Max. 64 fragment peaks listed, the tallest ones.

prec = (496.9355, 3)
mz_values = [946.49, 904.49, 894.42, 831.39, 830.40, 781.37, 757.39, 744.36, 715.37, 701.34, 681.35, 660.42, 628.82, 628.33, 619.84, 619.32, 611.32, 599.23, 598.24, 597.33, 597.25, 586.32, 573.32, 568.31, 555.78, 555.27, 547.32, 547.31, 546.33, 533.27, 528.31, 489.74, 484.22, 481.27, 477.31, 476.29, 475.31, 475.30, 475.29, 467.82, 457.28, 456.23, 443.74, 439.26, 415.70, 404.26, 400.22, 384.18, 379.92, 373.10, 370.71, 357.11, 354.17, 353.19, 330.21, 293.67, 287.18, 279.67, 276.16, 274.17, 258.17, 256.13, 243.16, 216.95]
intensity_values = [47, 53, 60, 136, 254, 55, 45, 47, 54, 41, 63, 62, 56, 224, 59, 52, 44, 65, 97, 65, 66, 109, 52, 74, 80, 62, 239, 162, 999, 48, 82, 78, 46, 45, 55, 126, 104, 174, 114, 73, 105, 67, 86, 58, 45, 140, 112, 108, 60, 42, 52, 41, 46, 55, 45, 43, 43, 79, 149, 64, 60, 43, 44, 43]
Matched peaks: 276.16 [y2], 293.67 [b5++], 330.21 [y6++], 400.22 [AAKE internal], 404.26 [y3], 415.70 [b7++], 439.26 [b4-H2O], 457.28 [b4], 475.29 [y4], 528.31 [y5-H2O], 546.33 [y5], 568.31 [b5-H2O], 586.32 [b5], 628.33 [y11-H2O++], 628.82 [y11-NH3++], 715.37 [b6], 830.40 [b7]
Top candidate: SKQLEEDIAAKEK
Probability correct: 99%
Mods: none
Elemental formula: C63H109N17O24
Matched intensity: 44%
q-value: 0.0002
Protein match: Tropomyosin 1 (TPM1, A0AC11BAQ7)
Taxon: Ovis aries

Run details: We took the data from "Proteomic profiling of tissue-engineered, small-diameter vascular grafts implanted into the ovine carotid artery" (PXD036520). This one is from Ovis aries. The digesting enzyme was trypsin. MS used: timsTOF Pro.